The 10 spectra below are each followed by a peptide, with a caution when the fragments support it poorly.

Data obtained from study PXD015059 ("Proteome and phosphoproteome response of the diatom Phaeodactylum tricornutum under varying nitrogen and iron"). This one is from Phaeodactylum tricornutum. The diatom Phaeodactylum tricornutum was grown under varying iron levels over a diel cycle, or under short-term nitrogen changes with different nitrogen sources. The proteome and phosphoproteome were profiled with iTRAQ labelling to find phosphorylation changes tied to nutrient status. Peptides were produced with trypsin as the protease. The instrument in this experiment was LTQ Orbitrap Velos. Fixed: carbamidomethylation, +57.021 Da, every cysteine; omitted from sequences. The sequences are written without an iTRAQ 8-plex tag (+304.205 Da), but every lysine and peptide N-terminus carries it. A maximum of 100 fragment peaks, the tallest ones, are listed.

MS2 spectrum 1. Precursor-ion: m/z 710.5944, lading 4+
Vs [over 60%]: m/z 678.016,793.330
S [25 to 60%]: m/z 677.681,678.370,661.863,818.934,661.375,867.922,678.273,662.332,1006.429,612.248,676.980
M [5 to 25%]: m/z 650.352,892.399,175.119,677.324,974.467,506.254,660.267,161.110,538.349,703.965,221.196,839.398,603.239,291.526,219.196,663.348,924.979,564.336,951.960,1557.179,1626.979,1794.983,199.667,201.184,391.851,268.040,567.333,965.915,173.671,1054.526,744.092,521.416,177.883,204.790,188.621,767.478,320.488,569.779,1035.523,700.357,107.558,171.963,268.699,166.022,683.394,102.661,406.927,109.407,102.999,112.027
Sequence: SLKADS[+79.9663]NTGDGVNVDGDTTER
Posterior probability: 35%
Other possibilities: S[+79.9663]LKADSNTGDGVNVDGDTTER, probability 35%; SLKADSNT[+79.9663]GDGVNVDGDTTER, probability 15%
Source protein: Uncharacterized protein (PTTT1_LOCUS51558, A0A8J9SX87)
Taxon: Phaeodactylum tricornutum
Explained peaks (top candidate): y1+ (175.119), y4+ (506.254), y7+ (793.330), b11-H3PO4++ (818.934), b10++ (839.398), b11++ (867.922), y8+ (892.399), b13++ (974.467), y9+ (1006.429)

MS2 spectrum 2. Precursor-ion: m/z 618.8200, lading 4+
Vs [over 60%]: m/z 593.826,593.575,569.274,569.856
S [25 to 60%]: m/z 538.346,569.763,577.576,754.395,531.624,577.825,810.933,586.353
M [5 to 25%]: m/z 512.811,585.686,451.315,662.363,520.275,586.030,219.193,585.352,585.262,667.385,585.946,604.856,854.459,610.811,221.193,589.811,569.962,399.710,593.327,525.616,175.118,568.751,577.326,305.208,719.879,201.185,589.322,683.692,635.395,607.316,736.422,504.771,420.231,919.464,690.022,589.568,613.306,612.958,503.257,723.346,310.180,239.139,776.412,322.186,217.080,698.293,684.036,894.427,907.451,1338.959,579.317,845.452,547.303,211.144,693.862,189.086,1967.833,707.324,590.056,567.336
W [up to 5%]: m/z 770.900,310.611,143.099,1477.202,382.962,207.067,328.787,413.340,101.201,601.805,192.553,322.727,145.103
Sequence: DIENKDDS[+79.9663]ISESK
Posterior probability: 90%
Other possibilities: DIENKDDSIS[+79.9663]ESK, probability 5%
Source protein: Vacuolar protein sorting-associated protein 35 (PHATR_43830, B5Y4G7)
Taxon: Phaeodactylum tricornutum
Order not shown by the fragments: I2-E3, S8-S10
Explained peaks (top candidate): tag ion (305.208), b1+ (420.231), y1+ (451.315), y2+ (538.346), b5++ (604.856), b3+ (662.363), y3+ (667.385), b7++ (719.879), b8-H3PO4++ (754.395), b4+ (776.412), b9-H3PO4++ (810.933), b10-H3PO4++ (854.459), b10-H2O++ (894.427)

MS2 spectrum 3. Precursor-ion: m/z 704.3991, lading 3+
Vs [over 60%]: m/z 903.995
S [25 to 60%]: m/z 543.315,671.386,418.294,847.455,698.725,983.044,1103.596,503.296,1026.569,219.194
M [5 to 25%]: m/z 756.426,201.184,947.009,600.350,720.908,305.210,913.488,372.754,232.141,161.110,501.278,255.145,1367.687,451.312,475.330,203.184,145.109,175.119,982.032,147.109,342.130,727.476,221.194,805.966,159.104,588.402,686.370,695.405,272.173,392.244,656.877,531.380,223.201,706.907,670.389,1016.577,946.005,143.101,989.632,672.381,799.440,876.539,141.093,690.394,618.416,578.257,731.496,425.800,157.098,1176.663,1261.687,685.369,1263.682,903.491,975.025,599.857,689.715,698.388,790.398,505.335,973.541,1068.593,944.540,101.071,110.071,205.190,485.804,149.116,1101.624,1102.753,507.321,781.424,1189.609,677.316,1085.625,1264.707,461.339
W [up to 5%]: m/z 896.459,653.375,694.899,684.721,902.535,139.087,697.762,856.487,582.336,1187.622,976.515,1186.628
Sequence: LGLRPEDINQAVTQPR
Posterior probability: 99%
Source protein: ABC1 atypical kinase-like domain-containing protein (PHATRDRAFT_12121, B7FY63)
Taxon: Phaeodactylum tricornutum
Order not shown by the fragments: G2-L3, P5-E6
Explained peaks: immonium Q (101.071), y1+ (175.119), y2-NH3+ (255.145), y2+ (272.173), tag ion (305.210), internal PED (342.130), b4++ (372.754), b1+ (418.294), b6++ (485.804), y4+ (501.278), b7++ (543.315), y5-H2O+ (582.336), b3+ (588.402), b8++ (599.857), y5+ (600.350), y6-H2O+ (653.375), b9++ (656.877), y6+ (671.386), precursor-H2O+++ (698.388), precursor-NH3+++ (698.725), b10++ (720.908), b4-NH3+ (727.476), b11++ (756.426), y7-H2O+ (781.424), y7+ (799.440), b12++ (805.966), y15++ (847.455), b13++ (856.487), y8-NH3+ (896.459), y8+ (913.488), y9+ (1026.569), b7-NH3+ (1068.593), b7+ (1085.625), y12+ (1367.687)

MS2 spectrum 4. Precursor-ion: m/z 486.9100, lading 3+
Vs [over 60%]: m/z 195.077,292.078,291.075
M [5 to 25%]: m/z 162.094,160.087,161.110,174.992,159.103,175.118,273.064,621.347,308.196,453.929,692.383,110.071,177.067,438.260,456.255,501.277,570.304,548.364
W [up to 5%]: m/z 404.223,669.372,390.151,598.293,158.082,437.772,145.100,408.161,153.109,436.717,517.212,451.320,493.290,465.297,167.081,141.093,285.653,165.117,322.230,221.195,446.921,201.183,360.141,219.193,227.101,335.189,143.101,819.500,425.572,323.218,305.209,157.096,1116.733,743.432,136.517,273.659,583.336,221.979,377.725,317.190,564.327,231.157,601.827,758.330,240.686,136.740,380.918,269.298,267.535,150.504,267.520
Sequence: TSAGAVS[+79.9663]PSAAR
Posterior probability: 90%
Source protein: Ysc84 actin-binding domain-containing protein (PHATR_44183, B5Y5L8)
Taxon: Phaeodactylum tricornutum
Order not shown by the fragments: T1-S2, V6-S7
Explained peaks: y1+ (175.118), y6-H3PO4++ (285.653), tag ion (305.209), y3+ (317.190), y7-H3PO4++ (335.189), y4+ (404.223), a2+ (465.297), b2+ (493.290), y5+ (501.277), b3+ (564.327), b4+ (621.347), b5+ (692.383)

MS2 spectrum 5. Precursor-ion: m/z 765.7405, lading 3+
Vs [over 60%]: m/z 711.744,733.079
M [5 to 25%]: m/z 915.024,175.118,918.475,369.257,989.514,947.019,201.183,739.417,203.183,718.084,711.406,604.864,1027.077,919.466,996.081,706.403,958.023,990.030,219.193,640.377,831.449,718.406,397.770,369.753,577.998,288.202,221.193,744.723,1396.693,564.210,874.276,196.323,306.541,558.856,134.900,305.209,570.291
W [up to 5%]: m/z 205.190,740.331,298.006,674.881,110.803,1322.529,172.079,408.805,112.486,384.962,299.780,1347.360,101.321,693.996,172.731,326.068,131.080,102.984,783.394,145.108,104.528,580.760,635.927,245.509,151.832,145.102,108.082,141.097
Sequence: KGPM[+15.9949]GLASAQQS[+79.9663]FLR
Posterior probability: 85%
Other possibilities: KGPM[+15.9949]GLAS[+79.9663]AQQSFLR, probability 15%
Source protein: WW domain-containing protein (PTTT1_LOCUS11486, A0A8J9X1E9)
Taxon: Phaeodactylum tricornutum
Order not shown by the fragments: P3-L6, S8-F13
Explained peaks (top candidate): y1+ (175.118), y2+ (288.202), tag ion (305.209), b1++ (369.257), b2++ (397.770), b6++ (604.864), b7++ (640.377), precursor-H3PO4+++ (733.079), y7-H3PO4+ (831.449), y8-H3PO4+ (918.475), y9-H3PO4+ (989.514)

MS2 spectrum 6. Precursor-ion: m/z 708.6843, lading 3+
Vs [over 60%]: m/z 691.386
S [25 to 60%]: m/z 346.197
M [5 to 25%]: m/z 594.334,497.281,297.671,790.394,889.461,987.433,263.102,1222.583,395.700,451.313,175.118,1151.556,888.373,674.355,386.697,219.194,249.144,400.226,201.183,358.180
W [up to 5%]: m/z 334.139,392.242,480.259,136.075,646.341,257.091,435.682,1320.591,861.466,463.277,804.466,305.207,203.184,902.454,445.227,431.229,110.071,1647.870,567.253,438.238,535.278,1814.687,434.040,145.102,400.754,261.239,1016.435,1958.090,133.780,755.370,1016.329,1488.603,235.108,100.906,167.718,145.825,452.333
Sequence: SAS[+79.9663]NSGVFDALPPPPQR
Posterior probability: 70%
Other possibilities: SASNS[+79.9663]GVFDALPPPPQR, probability 30%
Source protein: PDZ GRASP-type domain-containing protein (PHATRDRAFT_50387, B7GDY6)
Taxon: Phaeodactylum tricornutum
Explained peaks (top candidate): y1+ (175.118), internal FD-CO (235.108), y4++ (249.144), internal FD (263.102), y5++ (297.671), internal FDA (334.139), y6++ (346.197), b1+ (392.242), y3+ (400.226), b2+ (463.277), y4-NH3+ (480.259), y4+ (497.281), y5+ (594.334), b4-H3PO4+ (646.341), y6-NH3+ (674.355), y6+ (691.386), b6-H3PO4+ (790.394), y7+ (804.466), b6+ (888.373), b7-H3PO4+ (889.461), b7+ (987.433), b9-H3PO4+ (1151.556), b10-H3PO4+ (1222.583)

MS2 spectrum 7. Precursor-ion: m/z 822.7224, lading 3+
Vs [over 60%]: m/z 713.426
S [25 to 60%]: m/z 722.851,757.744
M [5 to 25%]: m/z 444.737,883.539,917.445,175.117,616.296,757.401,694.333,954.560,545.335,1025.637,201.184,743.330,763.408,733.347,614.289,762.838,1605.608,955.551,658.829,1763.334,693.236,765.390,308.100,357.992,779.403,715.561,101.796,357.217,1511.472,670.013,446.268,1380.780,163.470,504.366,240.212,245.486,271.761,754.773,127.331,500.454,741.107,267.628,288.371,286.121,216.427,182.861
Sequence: ERTNT[+79.9663]GGSS[+79.9663]SAAGIPAVASLR
Posterior probability: 20%
Other possibilities: ERTNT[+79.9663]GGSSS[+79.9663]AAGIPAVASLR, probability 15%; ERTNT[+79.9663]GGS[+79.9663]SSAAGIPAVASLR, probability 15%; ERT[+79.9663]NTGGSS[+79.9663]SAAGIPAVASLR, probability 10%
Explained peaks (top candidate): y1+ (175.117), y7++ (357.217), b5-H3PO4++ (444.737), y4+ (446.268), y5+ (545.335), y7+ (713.426), b12-H3PO4++ (743.330), y9+ (883.539), y10+ (954.560)

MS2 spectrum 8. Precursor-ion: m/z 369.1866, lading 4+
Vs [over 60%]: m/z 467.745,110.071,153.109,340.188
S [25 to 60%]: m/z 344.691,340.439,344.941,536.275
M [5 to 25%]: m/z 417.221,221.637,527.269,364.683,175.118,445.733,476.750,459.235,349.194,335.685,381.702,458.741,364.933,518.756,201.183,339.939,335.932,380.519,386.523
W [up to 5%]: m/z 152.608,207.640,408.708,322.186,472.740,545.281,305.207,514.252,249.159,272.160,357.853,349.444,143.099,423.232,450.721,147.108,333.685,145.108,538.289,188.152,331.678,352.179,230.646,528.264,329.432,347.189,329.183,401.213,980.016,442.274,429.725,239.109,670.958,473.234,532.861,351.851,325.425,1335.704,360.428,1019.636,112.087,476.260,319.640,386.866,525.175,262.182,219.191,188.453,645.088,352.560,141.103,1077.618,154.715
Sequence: HTAS[+79.9663]RNTFR
Posterior probability: 95%
Source protein: Uncharacterized protein (PHATRDRAFT_46022, B7FZT0)
Taxon: Phaeodactylum tricornutum
Order not shown by the fragments: A3-S4, R5-N6
Explained peaks: immonium H (110.071), immonium R-NH3 (112.087), y1+ (175.118), b1++ (221.637), b2++ (272.160), y2+ (322.186), precursor-H3PO4++++ (344.691), precursor-H3PO4++++ M+1 (344.941), y5++ (347.189), precursor-H2O++++ (364.683), precursor-NH3++++ (364.933), y6-H3PO4++ (381.702), y7-H3PO4++ (417.221), y3+ (423.232), b1+ (442.274), y8-H3PO4++ (467.745)

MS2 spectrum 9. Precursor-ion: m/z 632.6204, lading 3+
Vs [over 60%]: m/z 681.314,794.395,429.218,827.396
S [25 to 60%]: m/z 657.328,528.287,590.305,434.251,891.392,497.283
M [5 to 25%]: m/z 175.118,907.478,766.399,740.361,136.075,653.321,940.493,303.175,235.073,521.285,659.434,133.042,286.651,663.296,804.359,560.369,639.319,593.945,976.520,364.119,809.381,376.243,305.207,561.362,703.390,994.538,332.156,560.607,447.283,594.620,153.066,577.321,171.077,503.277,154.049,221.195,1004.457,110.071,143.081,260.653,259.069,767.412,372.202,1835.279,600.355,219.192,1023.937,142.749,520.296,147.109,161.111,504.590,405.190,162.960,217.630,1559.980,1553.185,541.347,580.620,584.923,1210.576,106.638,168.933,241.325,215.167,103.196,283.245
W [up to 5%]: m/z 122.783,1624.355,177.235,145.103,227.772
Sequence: ESCLLSM[+15.9949]EVGS[+79.9663]QR
Posterior probability: 99%
Order not shown by the fragments: S6-S11
Explained peaks: immonium C(cam) (133.042), y1+ (175.118), internal SM[+15.9949] (235.073), y2+ (303.175), y4-H3PO4+ (429.218), b1+ (434.251), b2-H2O+ (503.277), b2+ (521.285), y5-H3PO4+ (528.287), a3+ (653.321), y6-H3PO4+ (657.328), b3-H2O+ (663.296), b3+ (681.314), a4+ (766.399), b4+ (794.395), y7-H3PO4+ (804.359), y8-H3PO4+ (891.392), b5+ (907.478)

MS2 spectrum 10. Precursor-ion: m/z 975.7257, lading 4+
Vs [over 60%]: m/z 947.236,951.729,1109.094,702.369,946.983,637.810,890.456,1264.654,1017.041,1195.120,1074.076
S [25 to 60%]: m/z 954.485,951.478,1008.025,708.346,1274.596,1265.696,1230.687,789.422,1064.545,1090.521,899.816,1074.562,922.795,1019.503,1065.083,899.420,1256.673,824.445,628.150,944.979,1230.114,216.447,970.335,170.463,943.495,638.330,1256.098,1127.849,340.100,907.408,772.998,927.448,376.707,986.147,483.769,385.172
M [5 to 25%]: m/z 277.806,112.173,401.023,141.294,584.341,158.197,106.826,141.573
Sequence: SAYVVSKEADETGSLAGNAS[+79.9663]PSAETSPITSER
Posterior probability: 35%
Other possibilities: SAY[+79.9663]VVSKEADETGSLAGNASPSAETSPITSER, probability 20%; SAYVVS[+79.9663]KEADETGSLAGNASPSAETSPITSER, probability 10%; S[+79.9663]AYVVSKEADETGSLAGNASPSAETSPITSER, probability 10%
Explained peaks (top candidate): internal PSAE (385.172), y12++ (637.810), y6+ (702.369), y7+ (789.422), y8+ (890.456), b14-H2O++ (1008.025), b14++ (1017.041), y9+ (1019.503), b15-NH3++ (1065.083), y10+ (1090.521), b16++ (1109.094), b20-H3PO4++ (1264.654)